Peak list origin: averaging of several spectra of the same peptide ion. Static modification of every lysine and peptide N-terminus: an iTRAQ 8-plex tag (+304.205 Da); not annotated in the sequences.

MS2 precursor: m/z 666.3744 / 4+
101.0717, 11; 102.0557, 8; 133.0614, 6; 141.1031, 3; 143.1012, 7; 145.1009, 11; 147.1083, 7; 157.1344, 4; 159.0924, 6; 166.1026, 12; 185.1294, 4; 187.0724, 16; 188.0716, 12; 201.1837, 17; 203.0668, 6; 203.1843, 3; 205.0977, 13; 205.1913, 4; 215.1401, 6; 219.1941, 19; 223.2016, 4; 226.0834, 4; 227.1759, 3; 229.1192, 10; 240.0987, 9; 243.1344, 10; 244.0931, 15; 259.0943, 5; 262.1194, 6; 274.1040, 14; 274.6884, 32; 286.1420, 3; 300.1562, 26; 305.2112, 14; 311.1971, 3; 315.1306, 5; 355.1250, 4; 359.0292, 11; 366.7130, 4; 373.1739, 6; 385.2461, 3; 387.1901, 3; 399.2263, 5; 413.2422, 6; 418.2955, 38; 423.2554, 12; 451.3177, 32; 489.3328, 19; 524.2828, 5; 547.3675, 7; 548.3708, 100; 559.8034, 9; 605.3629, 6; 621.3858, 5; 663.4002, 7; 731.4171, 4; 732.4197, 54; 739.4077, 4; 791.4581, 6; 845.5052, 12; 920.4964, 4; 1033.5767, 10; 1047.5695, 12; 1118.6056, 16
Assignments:
101.0717  Q immonium
102.0557  E immonium
157.1344  internal AI-CO
185.1294  internal AI
187.0724  internal AD
203.0668  internal SD
215.1401  internal LE-CO
227.1759  internal IL
229.1192  internal LD
243.1344  internal LE
244.0931  internal DQ
274.1040  internal SDA
274.6884  y2++
286.1420  internal DAV
300.1562  internal LDA
305.2112  cleaved tag
315.1306  internal ADQ
373.1739  internal SDAV
387.1901  internal ISDA
399.2263  internal DAVL
413.2422  internal LDAI
418.2955  b1
451.3177  y1
489.3328  b2
548.3708  y2
663.4002  y3
732.4197  b4
791.4581  y4
845.5052  b5
920.4964  y5
1033.5767  y6
1047.5695  b7
1118.6056  b8
First choice: IADQISDAVLDAILEQDPK
Confidence: 99%
Modifications: only the fixed ones
Monoisotopic mass: 2661.4686 Da
Matched intensity: 70%
Species: Escherichia coli

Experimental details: The origin of the sample is Escherichia coli. How were the ions fragmented? By HCD.